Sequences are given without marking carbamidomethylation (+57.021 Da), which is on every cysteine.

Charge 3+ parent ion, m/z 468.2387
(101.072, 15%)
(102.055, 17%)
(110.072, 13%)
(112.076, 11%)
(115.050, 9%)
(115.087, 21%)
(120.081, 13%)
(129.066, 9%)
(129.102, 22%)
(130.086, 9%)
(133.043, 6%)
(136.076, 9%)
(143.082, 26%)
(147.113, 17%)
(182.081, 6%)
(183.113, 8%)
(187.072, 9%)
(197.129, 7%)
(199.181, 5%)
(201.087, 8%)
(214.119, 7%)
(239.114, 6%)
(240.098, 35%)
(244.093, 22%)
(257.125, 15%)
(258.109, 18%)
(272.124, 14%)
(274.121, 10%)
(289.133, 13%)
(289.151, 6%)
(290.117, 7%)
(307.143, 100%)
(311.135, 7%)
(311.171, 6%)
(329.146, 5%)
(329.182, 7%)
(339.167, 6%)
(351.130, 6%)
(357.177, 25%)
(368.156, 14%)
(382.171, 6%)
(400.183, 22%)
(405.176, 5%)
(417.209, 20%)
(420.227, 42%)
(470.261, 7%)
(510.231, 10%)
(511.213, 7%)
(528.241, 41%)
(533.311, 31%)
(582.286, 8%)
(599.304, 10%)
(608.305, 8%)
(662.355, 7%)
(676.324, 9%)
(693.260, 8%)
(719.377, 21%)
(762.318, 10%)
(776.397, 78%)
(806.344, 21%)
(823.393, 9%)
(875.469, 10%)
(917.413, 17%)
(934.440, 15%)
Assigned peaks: 147.113 is y1; 307.143 is y2; 420.227 is y3; 533.311 is y4; 662.355 is y5; 719.377 is y6; 776.397 is y7; 875.469 is y8; 143.082 is b2; 272.124 is b3; 400.183 is b4; 528.241 is b5; 129.102 is y1-H2O; 130.086 is y1-NH3; 289.133 is y2-H2O; 290.117 is y2-NH3; 382.171 is b4-H2O; 510.231 is b5-H2O; 511.213 is b5-NH3; 115.087 is a2; 115.050 is internal-GG; 187.072 is internal-GE; 201.087 is internal-AE; 214.119 is internal-VGG; 240.098 is internal-EQ-H2O; 244.093 is internal-GGE; 257.125 is internal-QQ; 258.109 is internal-EQ; 274.121 is internal-IC; 311.135 is internal-AEQ-H2O; 329.146 is internal-AEQ; 357.177 is internal-GGEL; 101.072 is imm Q; 102.055 is imm E; 133.043 is imm C(cam)
Assignment: AAEQQVGGELICK (near certain)
PTMs: only the fixed ones | Formula: C58H99N17O21S | Precursor mass error: +1.5 ppm | Bonds covered: 11 of 12 | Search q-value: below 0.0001 | Source protein: Small ribosomal subunit protein uS8 (rpsH, A0A0B7GXN3) | Location: 118-130 | Measured neutral mass: 1401.694 Da | Order not shown by the fragments: none

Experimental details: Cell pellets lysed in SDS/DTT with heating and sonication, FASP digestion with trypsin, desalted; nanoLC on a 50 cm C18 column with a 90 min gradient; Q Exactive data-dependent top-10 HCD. Conditions of this sample: organism: Treponema phagedenis; material: cell pellet. Proteolytic enzyme: trypsin. Instrument | Q Exactive.